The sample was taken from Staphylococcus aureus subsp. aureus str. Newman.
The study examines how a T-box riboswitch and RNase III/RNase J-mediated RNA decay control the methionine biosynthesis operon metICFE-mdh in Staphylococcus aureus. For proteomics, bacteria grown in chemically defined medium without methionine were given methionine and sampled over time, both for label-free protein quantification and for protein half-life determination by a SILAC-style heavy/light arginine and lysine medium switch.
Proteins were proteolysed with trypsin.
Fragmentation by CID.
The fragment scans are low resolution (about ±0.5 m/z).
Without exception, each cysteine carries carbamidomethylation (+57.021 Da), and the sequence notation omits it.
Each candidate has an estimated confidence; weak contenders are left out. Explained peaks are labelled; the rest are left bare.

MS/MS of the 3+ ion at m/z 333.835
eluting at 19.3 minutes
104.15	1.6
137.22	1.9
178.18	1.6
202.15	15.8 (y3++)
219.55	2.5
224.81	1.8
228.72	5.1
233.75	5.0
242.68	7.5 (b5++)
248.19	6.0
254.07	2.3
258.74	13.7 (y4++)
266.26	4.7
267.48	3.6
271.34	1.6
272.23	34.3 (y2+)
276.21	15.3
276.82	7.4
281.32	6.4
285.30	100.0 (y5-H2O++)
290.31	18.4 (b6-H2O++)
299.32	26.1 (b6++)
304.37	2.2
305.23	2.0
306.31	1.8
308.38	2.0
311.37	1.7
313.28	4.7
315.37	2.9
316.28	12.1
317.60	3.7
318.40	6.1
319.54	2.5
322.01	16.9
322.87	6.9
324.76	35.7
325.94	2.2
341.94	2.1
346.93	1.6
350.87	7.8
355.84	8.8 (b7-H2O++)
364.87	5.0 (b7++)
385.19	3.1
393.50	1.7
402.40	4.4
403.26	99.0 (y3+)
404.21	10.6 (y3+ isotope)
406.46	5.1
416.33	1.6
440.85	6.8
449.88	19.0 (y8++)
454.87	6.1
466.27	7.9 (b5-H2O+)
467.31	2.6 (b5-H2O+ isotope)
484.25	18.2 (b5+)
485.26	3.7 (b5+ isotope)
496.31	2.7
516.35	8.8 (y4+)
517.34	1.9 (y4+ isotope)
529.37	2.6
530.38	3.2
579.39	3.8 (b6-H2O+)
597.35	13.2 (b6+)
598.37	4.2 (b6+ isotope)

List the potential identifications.
TSHSAIMSR(+10.01) - firm